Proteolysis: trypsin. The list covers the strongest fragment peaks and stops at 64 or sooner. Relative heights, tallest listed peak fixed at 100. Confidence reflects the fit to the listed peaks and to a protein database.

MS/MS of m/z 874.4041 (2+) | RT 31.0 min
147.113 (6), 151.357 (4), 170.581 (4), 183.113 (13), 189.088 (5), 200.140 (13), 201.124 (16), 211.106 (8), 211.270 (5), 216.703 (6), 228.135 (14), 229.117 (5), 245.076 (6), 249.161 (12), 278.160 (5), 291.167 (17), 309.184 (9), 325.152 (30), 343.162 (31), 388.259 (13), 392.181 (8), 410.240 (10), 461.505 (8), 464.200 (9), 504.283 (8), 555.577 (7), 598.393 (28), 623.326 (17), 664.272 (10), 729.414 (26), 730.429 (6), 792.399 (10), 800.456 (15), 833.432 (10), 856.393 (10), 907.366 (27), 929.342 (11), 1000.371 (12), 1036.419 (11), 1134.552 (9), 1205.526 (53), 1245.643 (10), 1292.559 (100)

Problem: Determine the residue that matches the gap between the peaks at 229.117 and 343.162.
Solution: Here the gap is 114.045, a match for asparagine (N) with its residue mass of 114.043.

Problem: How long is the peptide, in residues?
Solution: The peptide is 16 residues long.

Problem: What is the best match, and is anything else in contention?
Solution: EVNISGLQNEAEDDSK, firm, 99%

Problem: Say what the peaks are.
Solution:
| m/z | ion |
|---|---|
| 147.113 | y1 |
| 200.140 | int. NI-CO |
| 201.124 | a2 |
| 211.106 | b2-H2O |
| 228.135 | int. NI |
| 229.117 | b2 |
| 245.076 | int. ED |
| 325.152 | b3-H2O |
| 343.162 | b3 |
| 464.200 | y4 |
| 664.272 | y6 |
| 907.366 | y8 |
| 1205.526 | y11 |
| 1292.559 | y12 |